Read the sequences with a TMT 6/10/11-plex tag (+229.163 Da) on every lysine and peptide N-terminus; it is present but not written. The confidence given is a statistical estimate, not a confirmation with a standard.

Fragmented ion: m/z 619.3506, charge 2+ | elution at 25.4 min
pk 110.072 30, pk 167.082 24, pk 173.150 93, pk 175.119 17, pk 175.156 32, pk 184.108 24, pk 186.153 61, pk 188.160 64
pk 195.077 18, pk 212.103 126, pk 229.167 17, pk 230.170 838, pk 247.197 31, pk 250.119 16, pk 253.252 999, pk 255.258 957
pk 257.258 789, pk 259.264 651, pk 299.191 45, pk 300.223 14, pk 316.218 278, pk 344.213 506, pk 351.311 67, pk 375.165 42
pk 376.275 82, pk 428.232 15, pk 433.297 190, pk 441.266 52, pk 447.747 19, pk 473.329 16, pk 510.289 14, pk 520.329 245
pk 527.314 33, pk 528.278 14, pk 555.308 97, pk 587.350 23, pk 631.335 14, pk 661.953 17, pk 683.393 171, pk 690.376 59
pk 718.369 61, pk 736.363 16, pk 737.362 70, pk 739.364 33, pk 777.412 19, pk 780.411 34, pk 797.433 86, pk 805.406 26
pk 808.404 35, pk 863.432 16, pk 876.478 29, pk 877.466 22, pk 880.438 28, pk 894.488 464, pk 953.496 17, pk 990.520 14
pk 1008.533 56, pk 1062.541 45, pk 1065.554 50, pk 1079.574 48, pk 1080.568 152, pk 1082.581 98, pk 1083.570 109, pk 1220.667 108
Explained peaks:
- 376.275: y1
- 433.297: y2
- 520.329: y3
- 683.393: y4
- 797.433: y5
- 894.488: y6
- 447.747: y6 2+
- 344.213: b1
- 441.266: b2
- 555.308: b3
- 718.369: b4
- 805.406: b5
- 780.411: y5-NH3
- 876.478: y6-H2O
- 877.466: y6-NH3
- 316.218: a1
- 527.314: a3
- 690.376: a4
- 777.412: a5
- 375.165: internal PNY
- 230.170: tag ion
Shortlist:
  NPNYSGK (prob. 0.99)
PTMs: only the fixed ones | Calculated mass: 1236.6868 Da | Precursor mass error: -0.1 ppm | Matched intensity: 40% | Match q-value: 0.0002 | Taxon: Pisum sativum | Precursor neutral mass: 1236.687 Da

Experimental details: Sample origin: Lathyrus oleraceus subsp. oleraceus. Experimental condition: material: seed protein isolate. Protease: trypsin. Spectra from Q Exactive.